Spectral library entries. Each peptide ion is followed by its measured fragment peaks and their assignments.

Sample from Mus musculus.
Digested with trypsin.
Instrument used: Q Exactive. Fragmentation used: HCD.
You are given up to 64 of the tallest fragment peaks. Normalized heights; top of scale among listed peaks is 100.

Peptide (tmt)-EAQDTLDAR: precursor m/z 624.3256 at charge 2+
102.092 (2), 112.087 (5) immonium R-NH3, 114.066 (5)
114.092 (3), 115.087 (3), 116.071 (6)
142.087 (4), 144.102 (9), 156.102 (3)
158.093 (10) y1-NH3, 158.118 (83), 159.076 (3)
160.097 (4), 167.056 (3), 170.117 (8)
172.133 (4), 175.119 (27) y1, 184.133 (15)
186.076 (42), 188.128 (37), 190.071 (3)
200.128 (10), 202.144 (9), 218.139 (3)
225.043 (9), 226.143 (3), 228.145 (3) y2-H2O
229.119 (3), 229.130 (11) y2-NH3, 230.138 (2)
230.170 (18) intact tag, 239.095 (9), 244.154 (10)
246.156 (100) y2, 262.166 (3), 273.913 (3)
301.139 (4), 317.171 (5), 329.171 (11)
331.218 (3) a1, 333.202 (5), 335.144 (3)
349.162 (3), 359.212 (12) b1, 371.026 (2)
373.197 (8), 375.250 (5), 377.191 (4)
387.696 (2), 393.222 (3), 430.252 (3) b2
508.285 (3), 515.212 (3), 558.307 (4) b3
575.315 (13) y5, 615.321 (3) p-H2O(2+), 673.337 (21) b4
774.380 (4) b5, 779.606 (3), 887.469 (3) b6
906.047 (2), 1002.494 (13) b7, 1122.491 (3)
1189.339 (2)
Confidence: 99%

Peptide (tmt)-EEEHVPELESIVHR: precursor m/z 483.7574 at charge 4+
102.056 (20) immonium E, 110.072 (100) immonium H, 116.071 (4)
156.077 (4), 156.593 (7) y2(2+), 157.109 (4) y1-H2O
158.093 (8) y1-NH3, 166.061 (4), 173.129 (12)
175.119 (61) y1, 197.129 (4) int. VP, 199.108 (36) int. PE-CO
202.108 (17), 206.127 (8) y3(2+), 209.140 (4) int. HV-CO
215.139 (5) int. EL-CO, 227.103 (58) int. PE, 230.171 (14) intact tag
237.135 (14) int. HV, 243.134 (6) int. EL, 252.146 (9)
272.109 (6), 277.141 (4), 278.125 (4)
284.186 (12), 285.181 (5), 294.167 (5) y2-H2O
295.151 (9) y2-NH3, 312.178 (31) y2, 330.165 (4) int. LES
340.187 (22) int. PEL, 354.679 (6), 359.213 (10) b1
363.685 (34), 368.677 (5) b4-H2O(2+), 376.276 (4)
377.682 (70) b4(2+), 384.735 (4), 394.220 (4) y3-NH3
411.247 (53) y3, 413.218 (3), 414.292 (4)
427.217 (18) b5(2+), 430.287 (4), 460.260 (6) a2
469.230 (6) int. PELE, 472.225 (3), 488.256 (27) b2
492.731 (4), 498.730 (7), 507.735 (7)
524.331 (10) y4, 540.264 (11) b7(2+), 559.330 (6)
589.304 (16) a3, 611.363 (24) y5, 617.299 (72) b3
726.361 (11) a4, 740.404 (9) y6, 754.357 (45) b4
825.431 (6) a5, 853.424 (28) b5, 853.492 (8) y7
982.533 (4) y8
Confidence: 99%

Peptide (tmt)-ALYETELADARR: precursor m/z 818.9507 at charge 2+
110.072 (6), 112.087 (4) immonium R-NH3, 115.087 (5)
116.071 (14), 120.081 (6), 136.076 (6) immonium Y
149.045 (5), 158.093 (6) y1-NH3, 159.077 (4)
159.134 (4), 167.056 (6), 173.150 (6)
175.112 (5), 175.119 (100) y1, 175.127 (5)
176.160 (5), 186.153 (5), 188.160 (11)
211.119 (4), 225.043 (11), 228.146 (4) int. AR
230.170 (82) intact tag, 239.095 (11), 246.156 (24)
273.213 (23) a1, 281.051 (13), 299.062 (40)
301.208 (42) b1, 342.226 (15), 344.976 (11)
355.072 (3), 359.029 (14), 362.206 (4)
374.177 (3), 376.276 (13), 386.296 (4) a2
390.201 (15), 402.258 (17) y3, 414.292 (30) b2
421.088 (3), 461.238 (6), 478.861 (4)
577.355 (23) b3, 604.348 (4), 689.403 (19)
706.396 (23) b4, 722.884 (4) b11-H2O(2+), 731.892 (5) b11(2+)
732.393 (14), 740.895 (12), 756.449 (5)
771.379 (14), 772.381 (21), 779.926 (6)
788.931 (4), 807.441 (5) b5, 809.942 (4) p-H2O(2+)
810.441 (15) p-NH3(2+), 936.492 (20) b6, 1049.570 (4) b7
1148.240 (3), 1235.637 (13) b9, 1304.637 (3)
1462.751 (5)
Confidence: 99%